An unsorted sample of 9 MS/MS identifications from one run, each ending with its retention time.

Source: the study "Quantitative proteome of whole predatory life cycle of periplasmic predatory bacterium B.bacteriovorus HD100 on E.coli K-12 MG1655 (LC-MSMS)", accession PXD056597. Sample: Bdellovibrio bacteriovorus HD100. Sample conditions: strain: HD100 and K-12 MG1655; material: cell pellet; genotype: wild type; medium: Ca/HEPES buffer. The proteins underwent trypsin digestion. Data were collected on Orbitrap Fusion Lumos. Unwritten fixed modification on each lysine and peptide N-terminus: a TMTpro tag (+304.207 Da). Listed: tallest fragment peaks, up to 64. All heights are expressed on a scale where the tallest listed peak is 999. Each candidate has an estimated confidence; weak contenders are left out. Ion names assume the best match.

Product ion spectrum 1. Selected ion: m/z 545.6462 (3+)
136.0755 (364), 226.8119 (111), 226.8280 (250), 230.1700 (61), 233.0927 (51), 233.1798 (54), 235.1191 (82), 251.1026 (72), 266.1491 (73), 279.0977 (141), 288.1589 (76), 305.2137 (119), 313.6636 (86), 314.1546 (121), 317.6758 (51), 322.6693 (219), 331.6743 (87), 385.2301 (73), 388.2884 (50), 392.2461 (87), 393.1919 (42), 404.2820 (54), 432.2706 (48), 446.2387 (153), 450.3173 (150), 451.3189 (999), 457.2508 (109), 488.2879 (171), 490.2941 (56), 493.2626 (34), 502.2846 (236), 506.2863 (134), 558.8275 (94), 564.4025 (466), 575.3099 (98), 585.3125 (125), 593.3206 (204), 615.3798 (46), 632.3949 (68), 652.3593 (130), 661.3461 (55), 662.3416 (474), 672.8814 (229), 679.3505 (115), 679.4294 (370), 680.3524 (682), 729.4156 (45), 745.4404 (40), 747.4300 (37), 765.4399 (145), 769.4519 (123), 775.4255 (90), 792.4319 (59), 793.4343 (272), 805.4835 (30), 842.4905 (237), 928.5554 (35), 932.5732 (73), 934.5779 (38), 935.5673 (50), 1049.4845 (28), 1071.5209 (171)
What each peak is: immonium Y at 136.08; int. YD-28 at 251.10; int. YD at 279.10; tag ion at 305.21; b1 at 392.25; y1 at 451.32; b2 at 506.29; y2 at 564.40; b3-18 at 575.31; b3 at 593.32; a4 at 652.36; b4-18 at 662.34; y3 at 679.43; b4 at 680.35; a5 at 765.44; b5-18 at 775.43; b5 at 793.43; y4 at 842.49; b7 at 1071.52
Sequences that fit:
#1 SNSSIYDIK (confident, 99%)
Recorded at 59.6 min

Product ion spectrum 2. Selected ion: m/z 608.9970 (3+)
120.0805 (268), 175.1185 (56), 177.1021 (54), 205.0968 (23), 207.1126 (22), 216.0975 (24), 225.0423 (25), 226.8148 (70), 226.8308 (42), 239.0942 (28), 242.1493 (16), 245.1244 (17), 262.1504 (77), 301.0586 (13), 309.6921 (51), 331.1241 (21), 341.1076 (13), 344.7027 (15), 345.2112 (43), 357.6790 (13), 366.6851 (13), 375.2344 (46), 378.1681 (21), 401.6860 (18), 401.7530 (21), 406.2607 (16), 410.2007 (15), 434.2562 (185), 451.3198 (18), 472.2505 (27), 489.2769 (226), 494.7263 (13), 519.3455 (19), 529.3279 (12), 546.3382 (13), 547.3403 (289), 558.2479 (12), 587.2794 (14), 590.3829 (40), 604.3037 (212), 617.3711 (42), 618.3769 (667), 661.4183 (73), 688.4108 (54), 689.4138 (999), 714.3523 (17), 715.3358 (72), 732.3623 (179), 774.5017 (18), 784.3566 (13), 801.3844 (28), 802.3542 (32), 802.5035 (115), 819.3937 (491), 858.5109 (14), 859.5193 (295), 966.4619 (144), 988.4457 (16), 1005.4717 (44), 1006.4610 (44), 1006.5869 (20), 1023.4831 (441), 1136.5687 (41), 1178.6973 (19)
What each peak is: immonium F at 120.08; y1 at 175.12; int. GF-28 at 177.10; int. GF at 205.10; int. SQ at 216.10; int. ALG at 242.15; y2-17 at 245.12; y2 at 262.15; int. SQD at 331.12; y6-18^2 at 357.68; y6^2 at 366.69; y3 at 375.23; y7-17^2 at 401.69; a1 at 406.26; y7^2 at 410.20; b1 at 434.26; y4-17 at 472.25; y4 at 489.28; a2 at 519.35; b2-18 at 529.33; b2 at 547.34; y5-17 at 587.28; a3 at 590.38; y5 at 604.30; b3 at 618.38; a4 at 661.42; b4 at 689.41; y6-18 at 714.35; y6-17 at 715.34; y6 at 732.36; a5 at 774.50; y7-18 at 801.38; b5 at 802.50; y7 at 819.39; b6 at 859.52; y8 at 966.46; y9-18 at 1005.47; y9-17 at 1006.46; b7 at 1006.59; y9 at 1023.48; y10 at 1136.57
Sequences that fit:
#1 ELAALGFSQDNLSR (confident, 99%)
Recorded at 75.2 min

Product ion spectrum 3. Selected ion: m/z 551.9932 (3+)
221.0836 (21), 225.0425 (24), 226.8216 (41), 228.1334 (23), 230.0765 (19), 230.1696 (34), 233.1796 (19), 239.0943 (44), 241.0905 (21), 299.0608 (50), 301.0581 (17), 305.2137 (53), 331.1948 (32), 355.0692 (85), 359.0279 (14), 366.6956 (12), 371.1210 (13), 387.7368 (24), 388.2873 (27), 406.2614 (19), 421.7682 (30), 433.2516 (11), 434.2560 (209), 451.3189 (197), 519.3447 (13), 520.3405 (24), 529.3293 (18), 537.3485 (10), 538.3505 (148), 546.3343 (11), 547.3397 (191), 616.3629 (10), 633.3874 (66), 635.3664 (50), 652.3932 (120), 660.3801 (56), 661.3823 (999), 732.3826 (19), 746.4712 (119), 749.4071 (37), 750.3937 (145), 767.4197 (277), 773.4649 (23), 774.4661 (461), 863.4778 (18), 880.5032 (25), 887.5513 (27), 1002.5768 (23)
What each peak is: int. LN at 228.13; int. DN at 230.08; tag ion at 305.21; a1 at 406.26; b1 at 434.26; y1 at 451.32; a2 at 519.34; y2-18 at 520.34; b2-18 at 529.33; y2 at 538.35; b2 at 547.34; a3 at 633.39; y3-17 at 635.37; y3 at 652.39; b3 at 661.38; a4 at 746.47; y4-18 at 749.41; y4-17 at 750.39; y4 at 767.42; b4 at 774.47; y5-17 at 863.48; y5 at 880.50; b5 at 887.55; b6 at 1002.58
Sequences that fit:
#1 ELNLIDNSK (confident, 99%)
Recorded at 66.9 min

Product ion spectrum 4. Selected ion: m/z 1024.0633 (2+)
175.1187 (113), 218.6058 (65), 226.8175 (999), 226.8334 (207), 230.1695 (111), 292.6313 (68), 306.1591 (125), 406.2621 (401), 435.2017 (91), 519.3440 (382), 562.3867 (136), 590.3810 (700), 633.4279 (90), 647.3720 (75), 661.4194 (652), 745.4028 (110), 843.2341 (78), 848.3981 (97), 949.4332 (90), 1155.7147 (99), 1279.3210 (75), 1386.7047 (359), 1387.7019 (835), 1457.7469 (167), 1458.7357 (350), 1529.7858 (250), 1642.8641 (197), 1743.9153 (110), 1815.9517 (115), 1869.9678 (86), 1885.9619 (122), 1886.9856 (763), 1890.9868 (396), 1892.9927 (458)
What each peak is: y1 at 175.12; y2 at 306.16; b1 at 406.26; y3 at 435.20; b2 at 519.34; a3 at 562.39; b3 at 590.38; a4 at 633.43; b4 at 661.42; y7 at 848.40; y8 at 949.43; y12 at 1386.70; y13 at 1457.75
Sequences that fit:
#1 TLAAPQLVTGQVEEMR (confident, 99%)
Recorded at 73.6 min

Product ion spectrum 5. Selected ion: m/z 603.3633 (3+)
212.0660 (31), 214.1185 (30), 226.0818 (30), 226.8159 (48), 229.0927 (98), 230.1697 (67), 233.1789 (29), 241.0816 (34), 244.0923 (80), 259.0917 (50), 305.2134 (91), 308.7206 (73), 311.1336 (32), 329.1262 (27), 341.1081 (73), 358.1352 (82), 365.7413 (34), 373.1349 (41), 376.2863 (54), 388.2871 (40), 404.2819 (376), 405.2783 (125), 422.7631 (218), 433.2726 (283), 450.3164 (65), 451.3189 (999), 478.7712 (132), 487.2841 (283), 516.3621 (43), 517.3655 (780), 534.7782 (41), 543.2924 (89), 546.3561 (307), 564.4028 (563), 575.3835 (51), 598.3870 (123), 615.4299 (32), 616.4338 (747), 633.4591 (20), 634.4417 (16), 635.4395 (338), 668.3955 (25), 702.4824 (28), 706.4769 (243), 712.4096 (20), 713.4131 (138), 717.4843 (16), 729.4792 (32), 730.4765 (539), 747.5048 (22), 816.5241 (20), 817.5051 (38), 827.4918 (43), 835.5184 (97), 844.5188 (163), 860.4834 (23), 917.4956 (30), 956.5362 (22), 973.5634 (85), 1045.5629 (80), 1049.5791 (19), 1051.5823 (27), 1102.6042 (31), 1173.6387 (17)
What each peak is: int. VN at 214.12; int. NE-18 at 226.08; int. NN at 229.09; int. EE-18 at 241.08; int. NE at 244.09; int. EE at 259.09; tag ion at 305.21; int. NNE at 358.14; int. NEE at 373.13; a1 at 376.29; b1 at 404.28; y1 at 451.32; b2 at 517.37; y2 at 564.40; b3 at 616.43; y3 at 635.44; a4 at 702.48; y4 at 706.48; b4 at 730.48; a5 at 816.52; y5-18 at 817.51; b5-17 at 827.49; y5 at 835.52; b5 at 844.52; b6-17 at 956.54; b6 at 973.56; b7 at 1102.60; b8 at 1173.64
Sequences that fit:
#1 VLVNNEEAALK (confident, 99%)
Recorded at 66.0 min

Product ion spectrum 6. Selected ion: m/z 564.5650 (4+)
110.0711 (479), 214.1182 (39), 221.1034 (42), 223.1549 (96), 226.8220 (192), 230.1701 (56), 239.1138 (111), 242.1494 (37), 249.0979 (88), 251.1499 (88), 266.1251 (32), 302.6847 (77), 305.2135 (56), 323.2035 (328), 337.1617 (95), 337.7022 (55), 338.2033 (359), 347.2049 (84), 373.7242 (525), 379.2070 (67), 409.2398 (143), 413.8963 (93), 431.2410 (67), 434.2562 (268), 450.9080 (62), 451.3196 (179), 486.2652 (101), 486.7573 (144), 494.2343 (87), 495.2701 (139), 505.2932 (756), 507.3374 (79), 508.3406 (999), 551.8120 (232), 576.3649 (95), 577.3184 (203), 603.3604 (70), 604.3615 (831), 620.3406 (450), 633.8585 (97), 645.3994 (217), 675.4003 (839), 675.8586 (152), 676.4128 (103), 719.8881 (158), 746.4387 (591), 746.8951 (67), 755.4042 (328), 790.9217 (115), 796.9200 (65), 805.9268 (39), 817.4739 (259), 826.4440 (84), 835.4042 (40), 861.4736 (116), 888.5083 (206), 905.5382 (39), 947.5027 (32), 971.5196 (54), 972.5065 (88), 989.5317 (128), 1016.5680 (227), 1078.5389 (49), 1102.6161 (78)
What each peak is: immonium H at 110.07; int. AAA at 214.12; int. TH-18 at 221.10; int. HI-28 at 223.15; int. TH at 239.11; int. IQ at 242.15; int. HI at 251.15; int. QH at 266.13; tag ion at 305.21; y3^2 at 323.20; int. AQH at 337.16; y4^2 at 373.72; int. QHI at 379.21; y8^3 at 413.90; y5^2 at 431.24; b1 at 434.26; y1 at 451.32; y6-18^2 at 486.27; y6-17^2 at 486.76; int. HIQD at 494.23; y6^2 at 495.27; b2 at 505.29; y2 at 508.34; y7^2 at 551.81; a3 at 576.36; b9^2 at 577.32; b3 at 604.36; y8^2 at 620.34; b10^2 at 633.86; y3 at 645.40; b4 at 675.40; y9-17^2 at 675.86; y10^2 at 719.89; b5 at 746.44; b12-17^2 at 746.90; b12^2 at 755.40; y12^2 at 790.92; b13-18^2 at 796.92; b13^2 at 805.93; b6 at 817.47; y13^2 at 826.44; y5 at 861.47; b7 at 888.51; y6-18 at 971.52; y6-17 at 972.51; y6 at 989.53; b8 at 1016.57; y7 at 1102.62
Sequences that fit:
#1 EAVAAAAQHIQDTHGK (confident, 99%)
Recorded at 51.6 min

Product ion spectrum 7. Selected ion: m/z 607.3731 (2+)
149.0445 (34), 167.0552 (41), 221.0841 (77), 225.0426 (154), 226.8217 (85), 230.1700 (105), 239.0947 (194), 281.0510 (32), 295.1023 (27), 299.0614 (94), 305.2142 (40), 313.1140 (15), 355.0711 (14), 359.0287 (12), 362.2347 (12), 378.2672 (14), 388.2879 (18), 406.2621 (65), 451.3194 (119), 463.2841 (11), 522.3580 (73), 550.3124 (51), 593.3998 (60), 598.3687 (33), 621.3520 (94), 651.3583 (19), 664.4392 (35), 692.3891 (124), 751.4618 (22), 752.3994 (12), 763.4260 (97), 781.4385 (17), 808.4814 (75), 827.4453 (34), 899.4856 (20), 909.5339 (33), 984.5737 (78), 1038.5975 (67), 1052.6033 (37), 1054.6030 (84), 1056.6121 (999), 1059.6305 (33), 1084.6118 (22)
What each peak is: tag ion at 305.21; a1 at 378.27; b1 at 406.26; y1 at 451.32; y2 at 522.36; parent-18^2 at 598.37; b4 at 621.35; b5 at 692.39; b6 at 763.43; y6 at 808.48
Sequences that fit:
#1 TSAGAAK (probable, 85%)
Recorded at 32.2 min

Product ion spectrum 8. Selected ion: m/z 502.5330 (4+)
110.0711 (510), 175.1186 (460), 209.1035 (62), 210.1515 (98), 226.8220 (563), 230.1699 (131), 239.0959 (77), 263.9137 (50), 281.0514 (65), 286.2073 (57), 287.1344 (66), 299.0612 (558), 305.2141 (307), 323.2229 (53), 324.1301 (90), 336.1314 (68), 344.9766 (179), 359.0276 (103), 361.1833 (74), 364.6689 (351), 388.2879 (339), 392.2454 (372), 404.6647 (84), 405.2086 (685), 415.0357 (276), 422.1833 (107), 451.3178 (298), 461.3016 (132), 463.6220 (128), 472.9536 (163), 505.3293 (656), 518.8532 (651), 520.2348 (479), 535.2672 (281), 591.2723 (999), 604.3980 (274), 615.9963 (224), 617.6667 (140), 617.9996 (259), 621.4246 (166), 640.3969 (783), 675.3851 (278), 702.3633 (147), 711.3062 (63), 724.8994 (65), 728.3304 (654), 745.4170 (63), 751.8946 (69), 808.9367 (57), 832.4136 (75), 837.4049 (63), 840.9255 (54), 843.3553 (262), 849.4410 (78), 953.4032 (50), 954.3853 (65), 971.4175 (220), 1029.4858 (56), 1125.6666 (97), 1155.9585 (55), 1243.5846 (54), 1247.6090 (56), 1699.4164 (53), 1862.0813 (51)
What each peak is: immonium H at 110.07; y1 at 175.12; int. HA at 209.10; y2-17 at 287.13; tag ion at 305.21; int. DHA at 324.13; y6^2 at 364.67; b1 at 392.25; y3 at 405.21; y7^2 at 422.18; b7^3 at 472.95; b2 at 505.33; b4^2 at 518.85; y4 at 520.23; y5 at 591.27; b3 at 604.40; b6^2 at 640.40; y9^2 at 702.36; y6-17 at 711.31; y6 at 728.33; y10^2 at 751.89; y7 at 843.36; y8-18 at 953.40; y8-17 at 954.39; y8 at 971.42
Sequences that fit:
#1 SLVKQDHADTER (confident, 99%)
Recorded at 37.2 min

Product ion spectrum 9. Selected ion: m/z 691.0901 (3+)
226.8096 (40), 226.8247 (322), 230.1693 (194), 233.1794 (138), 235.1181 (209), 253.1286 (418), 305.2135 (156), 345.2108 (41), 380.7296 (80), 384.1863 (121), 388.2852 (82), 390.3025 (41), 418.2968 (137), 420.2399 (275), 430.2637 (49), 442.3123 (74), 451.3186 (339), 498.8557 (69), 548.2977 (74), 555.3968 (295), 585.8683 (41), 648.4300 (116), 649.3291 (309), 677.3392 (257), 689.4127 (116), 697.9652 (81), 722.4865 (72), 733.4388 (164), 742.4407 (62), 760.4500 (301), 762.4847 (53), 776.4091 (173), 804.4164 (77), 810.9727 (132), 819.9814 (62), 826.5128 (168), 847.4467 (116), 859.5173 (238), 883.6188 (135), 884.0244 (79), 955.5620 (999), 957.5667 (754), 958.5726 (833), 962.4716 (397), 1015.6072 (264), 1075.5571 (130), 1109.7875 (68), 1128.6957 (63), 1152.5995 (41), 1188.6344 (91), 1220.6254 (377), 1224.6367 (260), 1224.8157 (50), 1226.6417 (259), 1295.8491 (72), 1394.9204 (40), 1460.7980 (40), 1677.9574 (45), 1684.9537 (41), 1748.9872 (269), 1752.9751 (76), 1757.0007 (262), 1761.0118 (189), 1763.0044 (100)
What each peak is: tag ion at 305.21; b1 at 420.24; y2^2 at 442.31; y1 at 451.32; y3^2 at 498.86; b2 at 548.30; y4^2 at 555.40; y6^2 at 648.43; b3 at 677.34; y7^2 at 697.97; y8^2 at 762.48; b4 at 776.41; b9^2 at 810.97; y9^2 at 826.51; b5 at 847.45; y2 at 883.62; b6 at 962.47; b7 at 1075.56; y4 at 1109.79; b8 at 1188.63; y5 at 1224.82; y6 at 1295.85; y7 at 1394.92
Sequences that fit:
#1 DQEVADLLKK (confident, 99%)
Recorded at 71.1 min